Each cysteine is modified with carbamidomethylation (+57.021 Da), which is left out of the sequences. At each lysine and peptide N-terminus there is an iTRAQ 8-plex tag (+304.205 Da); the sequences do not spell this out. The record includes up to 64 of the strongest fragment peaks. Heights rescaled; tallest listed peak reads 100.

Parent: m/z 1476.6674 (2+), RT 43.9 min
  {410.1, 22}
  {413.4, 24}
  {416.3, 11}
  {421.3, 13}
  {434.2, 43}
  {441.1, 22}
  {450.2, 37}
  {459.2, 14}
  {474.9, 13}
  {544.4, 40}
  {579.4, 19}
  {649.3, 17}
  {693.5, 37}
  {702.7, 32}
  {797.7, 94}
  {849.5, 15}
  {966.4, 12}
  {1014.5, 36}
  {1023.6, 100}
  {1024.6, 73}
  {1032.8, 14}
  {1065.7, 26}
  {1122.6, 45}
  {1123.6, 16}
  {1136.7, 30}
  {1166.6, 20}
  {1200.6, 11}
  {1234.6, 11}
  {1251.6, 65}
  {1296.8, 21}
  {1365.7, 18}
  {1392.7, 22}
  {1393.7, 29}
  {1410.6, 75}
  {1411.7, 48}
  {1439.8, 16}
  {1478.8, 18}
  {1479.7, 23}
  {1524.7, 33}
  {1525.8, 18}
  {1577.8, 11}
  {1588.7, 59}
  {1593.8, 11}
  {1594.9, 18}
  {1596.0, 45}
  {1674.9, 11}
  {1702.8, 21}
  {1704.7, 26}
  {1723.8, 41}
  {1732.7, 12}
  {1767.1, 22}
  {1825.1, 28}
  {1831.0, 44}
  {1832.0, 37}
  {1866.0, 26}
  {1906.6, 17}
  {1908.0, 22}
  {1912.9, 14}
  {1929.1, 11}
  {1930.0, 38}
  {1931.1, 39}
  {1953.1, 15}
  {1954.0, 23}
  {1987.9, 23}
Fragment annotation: y9 at 1023.6 | y14^2 or b4 at 797.7 | y9 iso1 at 1024.6 | y11 at 1251.6 | b11 at 1588.7 | y10 at 1122.6 | b13 at 1831.0 | b1 at 434.2 | b14 iso1 at 1931.1 | b14 at 1930.0 | y4 at 450.2 | b13 iso1 at 1832.0 | y6 at 693.5 | y5 at 579.4 | y13 at 1478.8 | y10 iso1 at 1123.6 | b14-NH3 at 1912.9 | y8 at 966.4 | y14 at 1593.8 | y11-NH3 at 1234.6
Likeliest peptide: ESFEGQM(+15.99)TEDNIEVGICNEAGFR
Posterior probability: 99%
Modified residues: oxidation on M7; Molecular formula: C116[13C]7H190N33[15N]O46S2; Calculated mass: 2951.3220 Da; Error: -0.6 ppm; Explained intensity: 44%; Bond coverage: 11 of 22; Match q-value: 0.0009; Source protein: Proteasome subunit alpha type-2 (Psma2, P17220); Residues: 197-219; Order not shown by the fragments: S2-E9, I16-C17, A20-R23

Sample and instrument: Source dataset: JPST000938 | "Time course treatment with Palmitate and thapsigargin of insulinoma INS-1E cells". The sample analysed here came from Rattus rattus. Sample details: material: INS-1E insulinoma cells; strain: INS-1E. Proteins were proteolysed with trypsin. Instrument: LTQ Orbitrap Velos (fragmentation by CID). Fragment masses are of low resolution, good to about 0.5 m/z.